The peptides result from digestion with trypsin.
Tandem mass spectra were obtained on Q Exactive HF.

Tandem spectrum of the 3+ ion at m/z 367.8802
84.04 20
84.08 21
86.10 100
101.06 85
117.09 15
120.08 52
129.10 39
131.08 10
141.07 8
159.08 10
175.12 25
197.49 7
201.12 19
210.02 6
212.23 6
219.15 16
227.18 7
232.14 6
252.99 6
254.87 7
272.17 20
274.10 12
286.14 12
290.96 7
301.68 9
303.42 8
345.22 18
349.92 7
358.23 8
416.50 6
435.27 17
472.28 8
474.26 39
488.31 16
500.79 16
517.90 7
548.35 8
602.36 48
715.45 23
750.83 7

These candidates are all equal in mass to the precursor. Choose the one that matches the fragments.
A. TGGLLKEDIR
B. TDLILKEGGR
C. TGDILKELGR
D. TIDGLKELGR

The answer is C, TGDILKELGR.

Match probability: 0.99
Labelled peaks: 175.12 y1; 232.14 y2; 345.22 y3; 474.26 y4; 602.36 y5; 301.68 y5^2+; 715.45 y6; 358.23 y6^2+; 472.28 y8^2+; 500.79 y9^2+; 159.08 b2; 274.10 b3; 141.07 b2-18; 131.08 a2; 227.18 internal IL; 286.14 internal GDI; 84.04 immonium E-18; 84.08 immonium K-17; 86.10 immonium L/I